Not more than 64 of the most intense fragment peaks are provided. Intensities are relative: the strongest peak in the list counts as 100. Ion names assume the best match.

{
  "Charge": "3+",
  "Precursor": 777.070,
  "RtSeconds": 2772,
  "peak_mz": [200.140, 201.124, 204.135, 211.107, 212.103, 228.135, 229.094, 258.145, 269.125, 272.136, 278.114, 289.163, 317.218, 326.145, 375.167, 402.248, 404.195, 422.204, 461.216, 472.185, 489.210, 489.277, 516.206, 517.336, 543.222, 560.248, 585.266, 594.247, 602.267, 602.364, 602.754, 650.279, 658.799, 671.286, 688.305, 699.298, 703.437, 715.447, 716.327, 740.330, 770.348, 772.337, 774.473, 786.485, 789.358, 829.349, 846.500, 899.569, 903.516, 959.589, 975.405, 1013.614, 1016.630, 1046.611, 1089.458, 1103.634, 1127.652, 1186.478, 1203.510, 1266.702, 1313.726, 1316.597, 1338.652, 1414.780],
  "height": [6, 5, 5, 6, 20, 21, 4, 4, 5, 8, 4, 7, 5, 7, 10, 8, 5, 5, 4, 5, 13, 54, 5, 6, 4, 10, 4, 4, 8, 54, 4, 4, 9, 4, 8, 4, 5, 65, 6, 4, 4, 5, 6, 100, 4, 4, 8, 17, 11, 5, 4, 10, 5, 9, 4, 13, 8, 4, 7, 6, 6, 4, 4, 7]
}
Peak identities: y7+ 786.49, y6+ 715.45, y4+ 489.28, y5+ 602.36, b2+ 228.14, internal NP 212.10, y8+ 899.57, internal NPNY 489.21, y9+ 1013.61, internal PNY 375.17, internal PNYNA 560.25, y3+ 402.25, internal PNYNAQ 688.31, y2-NH3+ 272.14, y10+ 1127.65, y2+ 289.16, y13+ 1414.78, internal NPN 326.15, y12+ 1313.73, b2-NH3+ 211.11, a2+ 200.14, internal IS 201.12, b4-NH3+ 422.20, internal NN 229.09, b7-NH3+ 770.35, b5-NH3+ 585.27, b12+ 1316.60, internal NY 278.11
Best hit: INPNYNAQTGENNLALISINR
ID confidence: very strong, 99%
Modifications: none; Matched intensity: 71%; Bond coverage: 12 of 20; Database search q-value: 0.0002; Neutral mass: 2328.188 Da

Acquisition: The sample was obtained from Galleria mellonella. The study asks whether wax worm (Galleria mellonella larva) saliva and its enzymes oxidize and depolymerize polyethylene. Saliva proteins were profiled by shotgun proteomics, and fractions from size exclusion and ion exchange chromatography were analysed to narrow down candidate oxidases. Experimental condition: material: saliva; time: larva; medium: beeswax. Proteolysis: trypsin. The data come from Q Exactive HF.